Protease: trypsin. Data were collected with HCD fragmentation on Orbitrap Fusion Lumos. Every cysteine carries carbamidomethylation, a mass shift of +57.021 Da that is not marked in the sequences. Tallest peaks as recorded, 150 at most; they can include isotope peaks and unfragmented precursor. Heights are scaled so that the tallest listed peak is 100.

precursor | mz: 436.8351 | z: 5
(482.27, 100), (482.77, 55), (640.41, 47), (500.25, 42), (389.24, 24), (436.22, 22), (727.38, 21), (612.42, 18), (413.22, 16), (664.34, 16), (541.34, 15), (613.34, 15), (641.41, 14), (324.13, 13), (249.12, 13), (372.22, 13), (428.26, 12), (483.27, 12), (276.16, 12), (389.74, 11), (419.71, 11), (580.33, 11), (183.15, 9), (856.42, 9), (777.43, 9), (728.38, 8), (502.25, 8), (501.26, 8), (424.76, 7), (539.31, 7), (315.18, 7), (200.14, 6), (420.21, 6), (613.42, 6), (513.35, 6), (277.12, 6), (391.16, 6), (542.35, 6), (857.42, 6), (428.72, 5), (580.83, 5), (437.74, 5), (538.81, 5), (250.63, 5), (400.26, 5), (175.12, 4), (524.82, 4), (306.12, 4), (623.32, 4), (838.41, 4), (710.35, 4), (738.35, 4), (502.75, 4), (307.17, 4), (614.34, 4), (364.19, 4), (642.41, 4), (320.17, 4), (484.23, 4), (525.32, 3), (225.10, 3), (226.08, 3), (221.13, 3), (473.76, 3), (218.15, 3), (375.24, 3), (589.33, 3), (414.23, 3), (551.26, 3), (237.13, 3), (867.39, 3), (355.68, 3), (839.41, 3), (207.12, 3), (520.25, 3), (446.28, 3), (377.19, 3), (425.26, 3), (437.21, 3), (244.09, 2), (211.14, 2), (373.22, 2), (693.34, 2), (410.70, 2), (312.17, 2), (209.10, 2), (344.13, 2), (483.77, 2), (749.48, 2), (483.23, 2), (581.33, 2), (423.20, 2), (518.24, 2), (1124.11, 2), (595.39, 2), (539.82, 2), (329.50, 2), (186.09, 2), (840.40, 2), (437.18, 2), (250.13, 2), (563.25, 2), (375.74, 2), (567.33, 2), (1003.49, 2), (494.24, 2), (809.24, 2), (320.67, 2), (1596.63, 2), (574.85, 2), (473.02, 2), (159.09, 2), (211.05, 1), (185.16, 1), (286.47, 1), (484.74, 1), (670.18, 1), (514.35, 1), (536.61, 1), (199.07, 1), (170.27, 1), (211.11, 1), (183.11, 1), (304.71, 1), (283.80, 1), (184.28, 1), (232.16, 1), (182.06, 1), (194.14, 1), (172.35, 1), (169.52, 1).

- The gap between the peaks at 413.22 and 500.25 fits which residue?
  Gap: 87.03 | Match: serine (S) | Residue mass: 87.03

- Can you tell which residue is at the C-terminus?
  R = arginine.

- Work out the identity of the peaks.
  y1 +R at 175.12; y2 +T at 276.16; y3 +H at 413.22; y3++ at 207.12; y4 +S at 500.25; y4++ at 250.63; y5 +L at 613.34; y5++ at 307.17; y6 +N at 727.38; y6++ at 364.19; y7 +E at 856.42; y7++ at 428.72; y8 +F at 1003.49; y8++ at 502.25; b3 +RGT at 315.18; b4 +L at 428.26; b5 +L at 541.34; b6 +V at 640.41; b7++ +H at 389.24; b8++ +A at 424.76; b9++ +D at 482.27; b10++ +L at 538.81; b11++ +T at 589.33; y4-NH3 at 483.23; y6-NH3 at 710.35; y6-NH3++ at 355.68; y7-H2O at 838.41; y7-H2O++ at 419.71; y12-H2O++ at 693.34; b9-NH3++ at 473.76; b11-H2O++ at 580.33; a4 at 400.26; a5 at 513.35; a6 at 612.42; internal HA at 209.10; internal TF-CO at 221.13; internal SH at 225.10; internal EN-H2O at 226.08; internal VH at 237.13; internal EN at 244.09; internal TF at 249.12; internal FE at 277.12; internal HAD at 324.13; internal FEN at 391.16; internal VHAD at 423.20; internal HADL at 437.21; internal TF 13C at 250.13; b7++ 13C at 389.74; y3 13C at 414.23; y7-H2O++ 13C at 420.21; b8++ 13C at 425.26; b9++ 13C at 482.77; b9++ 13C2 at 483.27; b9++ 13C3 at 483.77; y4 13C at 501.26; y8++ 13C at 502.75; a5 13C at 514.35; b5 13C at 542.35; b11-H2O++ 13C at 580.83; b11-H2O++ 13C2 at 581.33; a6 13C at 613.42; y5 13C at 614.34; b6 13C at 641.41; b6 13C2 at 642.41; y6 13C at 728.38; y7-H2O 13C at 839.41; y7-H2O 13C2 at 840.40; y7 13C at 857.42

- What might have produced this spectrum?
  * RGTLLVHADLTFENLSHTR | 99%